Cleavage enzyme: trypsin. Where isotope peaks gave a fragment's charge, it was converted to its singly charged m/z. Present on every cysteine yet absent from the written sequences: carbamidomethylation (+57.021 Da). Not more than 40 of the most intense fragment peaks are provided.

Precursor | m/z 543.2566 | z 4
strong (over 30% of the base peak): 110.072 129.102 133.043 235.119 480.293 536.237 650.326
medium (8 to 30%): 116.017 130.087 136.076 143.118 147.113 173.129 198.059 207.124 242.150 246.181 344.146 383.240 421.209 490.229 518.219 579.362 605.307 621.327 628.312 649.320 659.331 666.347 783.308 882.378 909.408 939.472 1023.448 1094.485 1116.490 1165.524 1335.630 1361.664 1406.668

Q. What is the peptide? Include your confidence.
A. KYEDICPSTHNMDVPHVK (99%)

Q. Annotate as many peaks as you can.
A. [(147.113, "y1"), (246.181, "y2"), (383.240, "y3"), (480.293, "y4"), (579.362, "y5"), (939.472, "y8"), (1361.664, "y12"), (421.209, "b3"), (536.237, "b4"), (649.320, "b5"), (1094.485, "b9"), (129.102, "y1-H2O"), (130.087, "y1-NH3"), (621.327, "a5"), (110.072, "immonium H"), (133.043, "immonium C(cam)"), (136.076, "immonium Y")]

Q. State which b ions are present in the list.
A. b3, b4, b5 and b9.

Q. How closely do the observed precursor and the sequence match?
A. Error -0.5 ppm vs. calculated m/z 543.2569.

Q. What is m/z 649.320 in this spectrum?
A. The peak at m/z 649.320 comes from b5, that is, the first 5 residues (KYEDI), charge 1+.

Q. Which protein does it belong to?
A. Eukaryotic translation initiation factor 5A (eIF-5A, P62925, Spodoptera frugiperda), residues 70 to 87.